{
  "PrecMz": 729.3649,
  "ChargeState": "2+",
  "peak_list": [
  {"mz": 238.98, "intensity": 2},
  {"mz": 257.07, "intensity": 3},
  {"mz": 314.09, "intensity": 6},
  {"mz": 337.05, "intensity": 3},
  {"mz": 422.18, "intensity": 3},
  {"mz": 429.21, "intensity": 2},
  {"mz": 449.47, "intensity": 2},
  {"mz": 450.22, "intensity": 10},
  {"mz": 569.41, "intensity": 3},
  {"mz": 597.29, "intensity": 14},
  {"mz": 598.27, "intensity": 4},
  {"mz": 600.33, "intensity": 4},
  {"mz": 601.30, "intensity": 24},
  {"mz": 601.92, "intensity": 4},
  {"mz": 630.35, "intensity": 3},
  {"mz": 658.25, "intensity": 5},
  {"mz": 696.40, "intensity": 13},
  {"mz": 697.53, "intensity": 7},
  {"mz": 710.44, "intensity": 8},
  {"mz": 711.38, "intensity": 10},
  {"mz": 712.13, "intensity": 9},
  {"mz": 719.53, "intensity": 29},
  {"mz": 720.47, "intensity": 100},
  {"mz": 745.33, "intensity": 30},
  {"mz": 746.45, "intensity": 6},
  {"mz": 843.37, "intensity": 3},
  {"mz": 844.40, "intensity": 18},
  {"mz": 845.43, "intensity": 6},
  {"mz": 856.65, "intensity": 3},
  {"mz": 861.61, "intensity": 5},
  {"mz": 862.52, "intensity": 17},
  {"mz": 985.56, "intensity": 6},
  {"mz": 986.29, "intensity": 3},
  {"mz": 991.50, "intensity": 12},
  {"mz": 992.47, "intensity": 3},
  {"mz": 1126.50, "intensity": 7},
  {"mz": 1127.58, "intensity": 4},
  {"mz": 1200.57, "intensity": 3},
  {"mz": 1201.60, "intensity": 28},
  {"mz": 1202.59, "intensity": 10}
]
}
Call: QQPLFVSGGDDYK(+4)
Confidence in the match: high, 99%
Alternatives: -
PTMs: a SILAC label on K13
Elemental formula: C65H92[2H]4N16O22
Matched intensity: 73%
Bonds covered: 8 of 12
From protein: Coatomer subunit alpha (COPA, P53621)
Residues: 62-74
Measured neutral mass: 1456.715 Da
Assigned peaks: b(2)-H2O 238.98; b(2) 257.07; y(2) 314.09; b(3)-NH3 337.05; y(3) 429.21; b(4)-NH3 450.22; b(5)-NH3 597.29; b(5)-NH3 isotope 598.27; y(5) 601.30; y(6) 658.25; b(6)-NH3 696.40; b(6)-NH3 isotope 697.53; parent-H2O++ 720.47; y(7) 745.33; y(7) isotope 746.45; y(8) 844.40; y(8) isotope 845.43; y(9) 991.50; y(9) isotope 992.47; b(11)-H2O 1126.50; y(11) 1201.60; y(11) isotope 1202.59

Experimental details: Species sampled: Homo sapiens. Conditions of this sample: strain: Flp-In T-REx 293; material: cells; time: 3 h induction. Proteins were digested with trypsin. Spectra from LTQ Orbitrap Elite. Fragments were measured at unit resolution, so match them within 0.5 m/z.